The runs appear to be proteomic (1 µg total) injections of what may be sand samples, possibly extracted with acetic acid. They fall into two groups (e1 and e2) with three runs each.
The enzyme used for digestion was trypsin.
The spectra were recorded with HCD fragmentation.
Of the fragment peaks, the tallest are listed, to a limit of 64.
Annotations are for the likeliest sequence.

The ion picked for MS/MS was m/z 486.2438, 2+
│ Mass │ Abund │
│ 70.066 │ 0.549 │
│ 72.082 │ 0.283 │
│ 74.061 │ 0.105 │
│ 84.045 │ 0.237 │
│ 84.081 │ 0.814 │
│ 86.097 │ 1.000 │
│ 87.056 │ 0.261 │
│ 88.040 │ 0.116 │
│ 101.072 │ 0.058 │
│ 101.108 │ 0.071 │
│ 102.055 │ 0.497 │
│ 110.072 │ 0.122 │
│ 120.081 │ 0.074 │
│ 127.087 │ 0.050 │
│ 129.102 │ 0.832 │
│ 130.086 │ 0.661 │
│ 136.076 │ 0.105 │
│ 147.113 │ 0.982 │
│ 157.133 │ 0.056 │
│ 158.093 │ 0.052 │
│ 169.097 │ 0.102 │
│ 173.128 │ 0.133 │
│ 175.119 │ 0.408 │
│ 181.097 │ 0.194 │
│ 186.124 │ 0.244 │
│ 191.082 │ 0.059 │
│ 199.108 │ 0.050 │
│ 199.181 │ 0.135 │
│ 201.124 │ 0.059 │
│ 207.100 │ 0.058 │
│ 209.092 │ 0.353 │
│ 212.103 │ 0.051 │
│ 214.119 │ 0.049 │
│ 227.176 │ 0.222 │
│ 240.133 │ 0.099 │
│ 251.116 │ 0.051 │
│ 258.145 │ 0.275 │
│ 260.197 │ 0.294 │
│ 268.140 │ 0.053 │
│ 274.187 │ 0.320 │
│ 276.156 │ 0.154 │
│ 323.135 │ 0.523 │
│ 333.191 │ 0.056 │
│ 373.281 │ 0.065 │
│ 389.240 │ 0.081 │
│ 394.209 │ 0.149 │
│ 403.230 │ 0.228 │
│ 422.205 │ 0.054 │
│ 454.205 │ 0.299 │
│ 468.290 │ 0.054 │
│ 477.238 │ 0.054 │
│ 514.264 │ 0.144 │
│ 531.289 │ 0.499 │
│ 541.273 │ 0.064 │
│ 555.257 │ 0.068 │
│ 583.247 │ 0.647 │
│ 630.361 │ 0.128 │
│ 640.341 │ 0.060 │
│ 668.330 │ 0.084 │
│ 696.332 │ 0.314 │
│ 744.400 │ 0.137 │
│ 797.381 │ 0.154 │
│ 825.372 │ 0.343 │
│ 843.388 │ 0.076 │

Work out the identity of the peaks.
84.045 (a1) | 84.081 (imm. K-NH3) | 86.097 (imm. L/I) | 88.040 (imm. D) | 101.072 (imm. Q) | 101.108 (imm. K) | 102.055 (imm. E) | 129.102 (y1-H2O) | 130.086 (y1-NH3) | 147.113 (y1) | 251.116 (b2-NH3) | 258.145 (y2-H2O) | 268.140 (b2) | 276.156 (y2) | 389.240 (y3) | 454.205 (b4) | 477.238 (precursor-H2O++) | 583.247 (b5) | 696.332 (b6) | 797.381 (a7) | 825.372 (b7)

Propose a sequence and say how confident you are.
(-17.03)-QRADELEK (confidence 99%)

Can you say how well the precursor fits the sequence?
From the calculated m/z, 486.2433, an error of +1.1 ppm follows.

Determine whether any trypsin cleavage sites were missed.
After R2; 1 in total.